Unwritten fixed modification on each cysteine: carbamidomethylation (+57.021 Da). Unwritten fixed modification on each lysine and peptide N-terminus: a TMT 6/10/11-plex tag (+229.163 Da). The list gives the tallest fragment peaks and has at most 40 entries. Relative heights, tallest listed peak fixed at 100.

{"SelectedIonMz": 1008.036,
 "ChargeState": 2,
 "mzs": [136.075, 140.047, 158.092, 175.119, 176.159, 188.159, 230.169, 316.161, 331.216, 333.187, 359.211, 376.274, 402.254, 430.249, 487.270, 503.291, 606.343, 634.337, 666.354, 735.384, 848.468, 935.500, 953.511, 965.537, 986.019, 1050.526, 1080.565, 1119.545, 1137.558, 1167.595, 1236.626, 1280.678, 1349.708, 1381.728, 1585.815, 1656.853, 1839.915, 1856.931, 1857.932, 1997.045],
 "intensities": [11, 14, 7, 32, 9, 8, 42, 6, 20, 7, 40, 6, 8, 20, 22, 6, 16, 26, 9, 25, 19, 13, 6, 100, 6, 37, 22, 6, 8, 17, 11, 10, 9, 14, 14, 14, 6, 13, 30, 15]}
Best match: EAGFTLSN(deam)SVLYAVSAR (firm)
Modified residues: deamidation on N8 | Chemical formula: C87[13C]4H144N21[15N]O29 | Explained intensity: 84% | Protein's organism: Nematostella vectensis | Stretches of unproven order: A13-V14, S15-A16
Peak annotations: 175.119 y1; 333.187 y3; 503.291 y5; 666.354 y6; 965.537 y9; 1080.565 y10; 1167.595 y11; 1280.678 y12; 1381.728 y13; 1585.815 y15; 1656.853 y16; 359.211 b1; 430.249 b2; 487.270 b3; 634.337 b4; 735.384 b5; 848.468 b6; 935.500 b7; 1050.526 b8; 1137.558 b9; 1236.626 b10; 1349.708 b11; 158.092 y1-NH3; 316.161 y3-NH3; 1119.545 b9-H2O; 331.216 a1; 402.254 a2; 606.343 a4; 136.075 imm Y; 230.169 whole tag

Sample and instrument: The sample material stems from Nematostella vectensis. Conditions of this sample: material: decellularized mesoglea (extracellular matrix). The peptides come from proteins digested with trypsin. Data were collected on Q Exactive.